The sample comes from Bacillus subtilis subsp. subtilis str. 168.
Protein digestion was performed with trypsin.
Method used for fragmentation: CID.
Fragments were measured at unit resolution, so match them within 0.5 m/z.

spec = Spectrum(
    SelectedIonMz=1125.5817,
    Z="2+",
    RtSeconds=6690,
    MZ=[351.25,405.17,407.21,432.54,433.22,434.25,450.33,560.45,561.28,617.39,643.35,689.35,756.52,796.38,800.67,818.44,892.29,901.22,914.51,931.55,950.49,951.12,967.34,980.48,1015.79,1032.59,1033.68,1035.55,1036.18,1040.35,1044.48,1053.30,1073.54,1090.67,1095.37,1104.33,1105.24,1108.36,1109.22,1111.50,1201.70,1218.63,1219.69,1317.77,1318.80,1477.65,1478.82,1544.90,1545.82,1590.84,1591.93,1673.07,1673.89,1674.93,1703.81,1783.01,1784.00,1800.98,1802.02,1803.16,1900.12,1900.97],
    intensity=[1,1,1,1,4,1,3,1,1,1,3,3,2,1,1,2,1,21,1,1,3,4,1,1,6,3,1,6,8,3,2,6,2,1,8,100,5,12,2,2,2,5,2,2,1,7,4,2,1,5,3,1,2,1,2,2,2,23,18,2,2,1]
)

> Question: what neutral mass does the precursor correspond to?
Result 2249.149 Da; calc: (m/z − 1.00728) × 2.

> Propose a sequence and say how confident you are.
{"(carb)-HGIVPIIC(cam)VGETLEEREAGK": "90%"}

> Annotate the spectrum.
[(433.22, "b4-NH3"), (434.25, "b4-NH3+i"), (450.33, "b4"), (643.35, "b6-NH3"), (689.35, "y6"), (818.44, "y7"), (901.22, "y16^2"), (931.55, "y8"), (950.49, "y17^2"), (1035.55, "y19^2"), (1477.65, "y13"), (1478.82, "y13+i"), (1544.90, "b14-NH3"), (1545.82, "b14-NH3+i"), (1590.84, "y14"), (1591.93, "y14+i"), (1800.98, "y16"), (1802.02, "y16+i"), (1900.12, "y17"), (1900.97, "y17+i")]

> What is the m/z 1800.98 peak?
m/z 1800.98 is labelled y16, which refers to the last 16 residues (PIICVGETLEEREAGK), charge 1+.

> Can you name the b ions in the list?
b4.

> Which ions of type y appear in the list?
y6, y7, y8, y13, y14, y16, y17 and y19.

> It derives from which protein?
Triosephosphate isomerase (tpiA, P27876), residues 119 to 138.